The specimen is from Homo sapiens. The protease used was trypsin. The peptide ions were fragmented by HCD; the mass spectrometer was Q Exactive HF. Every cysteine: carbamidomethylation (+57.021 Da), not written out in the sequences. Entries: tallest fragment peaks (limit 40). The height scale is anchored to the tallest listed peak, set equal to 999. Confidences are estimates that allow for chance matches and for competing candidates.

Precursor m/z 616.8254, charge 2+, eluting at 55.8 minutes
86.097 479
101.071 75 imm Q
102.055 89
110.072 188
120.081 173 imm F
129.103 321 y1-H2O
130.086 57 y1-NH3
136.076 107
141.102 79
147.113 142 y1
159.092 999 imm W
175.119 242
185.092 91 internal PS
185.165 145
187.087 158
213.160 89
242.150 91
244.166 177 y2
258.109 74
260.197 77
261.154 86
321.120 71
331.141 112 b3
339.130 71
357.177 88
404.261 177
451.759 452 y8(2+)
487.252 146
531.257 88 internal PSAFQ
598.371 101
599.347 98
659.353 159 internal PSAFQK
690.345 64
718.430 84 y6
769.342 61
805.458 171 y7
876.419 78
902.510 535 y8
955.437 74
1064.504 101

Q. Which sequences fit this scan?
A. SGWPSAFQKPK
Est. probability: 99%
Close rivals: -

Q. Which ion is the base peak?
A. The m/z 159.092 peak is imm W, meaning the immonium ion of tryptophan.

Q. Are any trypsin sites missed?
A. There are none.

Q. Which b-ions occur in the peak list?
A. b3.

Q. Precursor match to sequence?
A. A theoretical m/z of 616.8248 puts the error at +1.0 ppm.